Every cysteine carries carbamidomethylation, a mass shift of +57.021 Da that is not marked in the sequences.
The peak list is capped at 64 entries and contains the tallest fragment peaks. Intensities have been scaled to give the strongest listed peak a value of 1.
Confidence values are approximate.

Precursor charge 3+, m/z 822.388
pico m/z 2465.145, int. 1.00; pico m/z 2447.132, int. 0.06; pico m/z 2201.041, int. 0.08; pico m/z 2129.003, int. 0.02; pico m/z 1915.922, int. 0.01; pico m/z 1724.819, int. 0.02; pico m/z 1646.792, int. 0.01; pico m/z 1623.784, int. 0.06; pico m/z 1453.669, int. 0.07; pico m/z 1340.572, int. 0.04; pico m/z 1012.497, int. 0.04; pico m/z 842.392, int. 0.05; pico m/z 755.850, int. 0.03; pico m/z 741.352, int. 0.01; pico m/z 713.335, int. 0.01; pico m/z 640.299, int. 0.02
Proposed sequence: YTASQSCADDKLLGITTYSADGK (0.90)
Formula: C104H165N27O40S | Calculated monoisotopic mass: 2464.1428 Da | Matched intensity: 94% | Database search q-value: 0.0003 | Precursor neutral mass: 2464.142 Da
Labelled peaks: 640.299 = y6; 741.352 = y7; 755.850 = b14++; 842.392 = y8; 1012.497 = y10; 1340.572 = b12; 1453.669 = b13; 1623.784 = b15; 1724.819 = b16; 2129.003 = b20-H2O; 2201.041 = y21; 2465.145 = prec

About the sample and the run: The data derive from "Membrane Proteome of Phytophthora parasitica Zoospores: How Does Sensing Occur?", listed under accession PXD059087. The material is from Phytophthora nicotianae. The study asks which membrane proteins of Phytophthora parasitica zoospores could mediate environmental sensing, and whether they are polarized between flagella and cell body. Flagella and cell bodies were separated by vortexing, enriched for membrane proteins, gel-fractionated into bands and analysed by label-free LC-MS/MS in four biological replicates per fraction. The digest was prepared with trypsin. Source instrument: timsTOF Pro.